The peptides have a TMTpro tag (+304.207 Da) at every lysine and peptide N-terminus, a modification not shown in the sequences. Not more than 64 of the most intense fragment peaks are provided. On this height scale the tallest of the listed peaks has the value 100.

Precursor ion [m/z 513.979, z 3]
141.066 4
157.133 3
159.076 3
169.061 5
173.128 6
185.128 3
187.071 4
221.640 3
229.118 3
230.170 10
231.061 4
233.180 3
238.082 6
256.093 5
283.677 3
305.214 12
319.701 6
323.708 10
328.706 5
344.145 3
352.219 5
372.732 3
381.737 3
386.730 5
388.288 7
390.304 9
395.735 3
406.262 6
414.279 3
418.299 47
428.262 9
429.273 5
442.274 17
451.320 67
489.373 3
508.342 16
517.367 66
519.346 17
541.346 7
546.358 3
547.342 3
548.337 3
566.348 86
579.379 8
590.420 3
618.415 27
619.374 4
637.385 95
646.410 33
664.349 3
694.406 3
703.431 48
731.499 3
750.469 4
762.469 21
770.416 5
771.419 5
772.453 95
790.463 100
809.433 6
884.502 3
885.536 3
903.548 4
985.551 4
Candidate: LVEGSIADK
ID confidence: confident, 99%
Alternatives: -
Mods: only the fixed ones
Elemental formula: C56[13C]14H120N12[15N]4O21
Bond coverage: 8 of 8
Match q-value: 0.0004
Observed mass: 1538.915 Da
Residues whose order the peaks leave open: none
Labelled peaks: 157.133 internal IA-CO, 159.076 internal EG-CO, 169.061 internal EG-H2O, 185.128 internal IA, 187.071 internal EG, 229.118 internal VE, 283.677 y2++, 305.214 cleaved tag, 390.304 a1, 418.299 b1, 451.320 y1, 489.373 a2, 517.367 b2, 548.337 y2-H2O, 566.348 y2, 618.415 a3, 619.374 y3-H2O, 637.385 y3, 646.410 b3, 703.431 b4, 750.469 y4, 762.469 a5, 772.453 b5-H2O, 790.463 b5, 885.536 b6-H2O, 903.548 b6

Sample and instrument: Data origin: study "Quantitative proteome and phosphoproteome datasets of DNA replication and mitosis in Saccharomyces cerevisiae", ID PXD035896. Source organism: Saccharomyces cerevisiae. Sample conditions: strain: W303; material: cells; genotype: wild type; medium: YEPD (yeast extract, peptone, glucose); method: TMT isobaric labelling. Peptides were generated by digestion with trypsin. Method used for fragmentation: HCD.